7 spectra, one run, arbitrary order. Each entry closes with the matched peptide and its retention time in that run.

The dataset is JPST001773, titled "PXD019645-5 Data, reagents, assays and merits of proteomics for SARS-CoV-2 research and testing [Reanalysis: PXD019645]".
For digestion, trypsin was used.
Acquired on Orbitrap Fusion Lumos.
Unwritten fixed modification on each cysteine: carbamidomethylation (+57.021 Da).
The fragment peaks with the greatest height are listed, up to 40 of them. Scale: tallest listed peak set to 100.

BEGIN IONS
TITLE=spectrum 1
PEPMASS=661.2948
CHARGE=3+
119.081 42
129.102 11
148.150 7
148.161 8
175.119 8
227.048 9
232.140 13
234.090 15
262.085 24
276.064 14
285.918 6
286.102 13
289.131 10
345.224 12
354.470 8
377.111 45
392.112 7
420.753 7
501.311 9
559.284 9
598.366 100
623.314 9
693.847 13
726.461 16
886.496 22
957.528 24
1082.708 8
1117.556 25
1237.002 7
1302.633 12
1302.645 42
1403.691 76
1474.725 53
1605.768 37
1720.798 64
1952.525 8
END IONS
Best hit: TCDMATGQCACKPGVIGR (prob. 99%)
Interpreted peaks:
175.119 → y1
232.140 → y2
345.224 → y3
501.311 → y5
598.366 → y6
726.461 → y7
886.496 → y8
957.528 → y9
1117.556 → y10
559.284 → y10++
623.314 → y11++
1302.645 → y12
1403.691 → y13
1474.725 → y14
1605.768 → y15
1720.798 → y16
262.085 → b2
377.111 → b3
234.090 → a2
276.064 → int CD
289.131 → int CK
RT (min): 5.7

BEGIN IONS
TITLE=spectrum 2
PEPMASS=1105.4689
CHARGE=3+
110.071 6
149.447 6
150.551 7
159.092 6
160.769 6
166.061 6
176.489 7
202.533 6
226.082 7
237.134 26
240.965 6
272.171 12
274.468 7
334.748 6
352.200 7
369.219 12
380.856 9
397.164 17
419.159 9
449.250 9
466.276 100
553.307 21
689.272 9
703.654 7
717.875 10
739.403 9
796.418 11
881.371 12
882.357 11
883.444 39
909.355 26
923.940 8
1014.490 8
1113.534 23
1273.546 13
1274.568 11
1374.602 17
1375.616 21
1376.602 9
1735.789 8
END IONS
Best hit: VHCYEGYSLQNDQNTMTCTESGWSPPPR (prob. 99%)
Interpreted peaks:
272.171 → y2
369.219 → y3
466.276 → y4
553.307 → y5
796.418 → y7
883.444 → y8
1113.534 → y10
1273.546 → y11
1374.602 → y12
237.134 → b2
397.164 → b3
689.272 → b5
909.355 → b7
352.200 → y3-NH3
449.250 → y4-NH3
110.071 → imm H
159.092 → imm W
1375.616 → y12 iso1
RT (min): 9.7

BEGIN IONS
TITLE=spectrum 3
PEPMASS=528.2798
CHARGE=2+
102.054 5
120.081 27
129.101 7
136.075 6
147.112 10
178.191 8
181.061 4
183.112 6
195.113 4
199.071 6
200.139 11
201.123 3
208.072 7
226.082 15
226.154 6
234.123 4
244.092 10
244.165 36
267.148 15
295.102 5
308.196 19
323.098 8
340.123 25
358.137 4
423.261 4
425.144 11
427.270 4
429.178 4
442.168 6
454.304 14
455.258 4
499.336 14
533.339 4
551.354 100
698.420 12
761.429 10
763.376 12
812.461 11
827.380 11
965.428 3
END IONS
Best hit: ENNFPPLPK (prob. 99%)
Interpreted peaks:
147.112 → y1
244.165 → y2
454.304 → y4
551.354 → y5
698.420 → y6
812.461 → y7
244.092 → b2
358.137 → b3
129.101 → y1-H2O
226.154 → y2-H2O
226.082 → b2-H2O
340.123 → b3-H2O
102.054 → a1
195.113 → int PP
308.196 → int PPL
120.081 → imm F
RT (min): 9.4

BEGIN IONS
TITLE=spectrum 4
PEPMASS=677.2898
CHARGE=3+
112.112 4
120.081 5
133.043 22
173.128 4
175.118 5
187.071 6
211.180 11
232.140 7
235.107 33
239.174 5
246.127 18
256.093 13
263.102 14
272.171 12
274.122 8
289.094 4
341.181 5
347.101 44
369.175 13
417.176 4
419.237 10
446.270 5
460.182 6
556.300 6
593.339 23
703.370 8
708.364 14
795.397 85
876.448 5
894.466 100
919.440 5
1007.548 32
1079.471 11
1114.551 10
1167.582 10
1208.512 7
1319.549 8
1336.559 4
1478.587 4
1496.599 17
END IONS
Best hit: DFATVCQECTDFHFPR (prob. 99%)
Interpreted peaks:
175.118 → y1
272.171 → y2
419.237 → y3
556.300 → y4
703.370 → y5
919.440 → y7
1079.471 → y8
1208.512 → y9
1336.559 → y10
1496.599 → y11
263.102 → b2
1319.549 → y10-NH3
1478.587 → y11-H2O
417.176 → b4-H2O
235.107 → a2
120.081 → imm F
133.043 → imm C(cam)
RT (min): 11.7

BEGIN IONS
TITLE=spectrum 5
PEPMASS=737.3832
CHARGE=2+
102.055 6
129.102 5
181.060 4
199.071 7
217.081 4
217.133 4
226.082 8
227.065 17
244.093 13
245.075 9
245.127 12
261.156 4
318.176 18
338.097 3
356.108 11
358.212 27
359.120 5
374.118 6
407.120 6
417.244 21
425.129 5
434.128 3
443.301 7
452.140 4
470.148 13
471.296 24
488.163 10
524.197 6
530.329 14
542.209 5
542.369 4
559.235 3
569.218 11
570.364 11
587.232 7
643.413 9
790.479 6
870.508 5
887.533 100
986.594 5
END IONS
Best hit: EDENVPFLLVGNK (prob. 99%)
Interpreted peaks:
261.156 → y2
318.176 → y3
417.244 → y4
530.329 → y5
643.413 → y6
790.479 → y7
887.533 → y8
986.594 → y9
245.075 → b2
374.118 → b3
488.163 → b4
587.232 → b5
129.102 → y1-H2O
870.508 → y8-NH3
227.065 → b2-H2O
356.108 → b3-H2O
470.148 → b4-H2O
569.218 → b5-H2O
102.055 → a1
217.081 → a2
559.235 → a5
217.133 → int PF-CO
226.082 → int EN-H2O
244.093 → int EN
245.127 → int PF
358.212 → int PFL
359.120 → int DEN
471.296 → int PFLL
570.364 → int PFLLV
RT (min): 13.6

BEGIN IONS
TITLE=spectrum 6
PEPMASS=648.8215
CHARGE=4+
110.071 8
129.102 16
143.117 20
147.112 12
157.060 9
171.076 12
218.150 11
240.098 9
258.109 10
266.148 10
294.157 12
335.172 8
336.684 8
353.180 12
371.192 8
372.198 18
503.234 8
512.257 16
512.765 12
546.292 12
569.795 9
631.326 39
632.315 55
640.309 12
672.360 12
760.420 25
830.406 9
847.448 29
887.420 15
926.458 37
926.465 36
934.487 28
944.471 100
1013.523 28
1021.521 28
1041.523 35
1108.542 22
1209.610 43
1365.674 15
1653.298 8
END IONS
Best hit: GVHIHQAGGSPPASSTSSSSLTNDVAK (prob. 99%)
Interpreted peaks:
147.112 → y1
218.150 → y2
546.292 → y5
760.420 → y7
847.448 → y8
934.487 → y9
1021.521 → y10
1108.542 → y11
294.157 → b3
672.360 → b6
336.684 → b6++
372.198 → b7++
944.471 → b10
1041.523 → b11
569.795 → b12++
1209.610 → b13
926.458 → b10-H2O
512.257 → b11-H2O++
640.309 → b14-NH3++
1365.674 → b15-H2O
129.102 → a2
1013.523 → a11
266.148 → int PPA
353.180 → int SPPA
110.071 → imm H
RT (min): 5.7

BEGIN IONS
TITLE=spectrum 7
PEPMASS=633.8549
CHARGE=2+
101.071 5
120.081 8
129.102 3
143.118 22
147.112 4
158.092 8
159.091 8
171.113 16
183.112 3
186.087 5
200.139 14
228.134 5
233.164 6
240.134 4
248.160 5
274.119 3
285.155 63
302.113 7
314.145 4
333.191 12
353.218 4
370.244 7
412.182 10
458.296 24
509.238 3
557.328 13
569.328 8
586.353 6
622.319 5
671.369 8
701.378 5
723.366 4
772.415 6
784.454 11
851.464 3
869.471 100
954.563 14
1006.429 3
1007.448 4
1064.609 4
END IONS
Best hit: GINIPADQPITK (prob. 99%)
Interpreted peaks:
147.112 → y1
248.160 → y2
458.296 → y4
586.353 → y5
701.378 → y6
772.415 → y7
869.471 → y8
171.113 → b2
285.155 → b3
129.102 → y1-H2O
569.328 → y5-NH3
851.464 → y8-H2O
143.118 → a2
200.139 → int IN-CO
228.134 → int IN
412.182 → int PADQ
622.319 → int PADQPI
101.071 → imm Q
RT (min): 9.0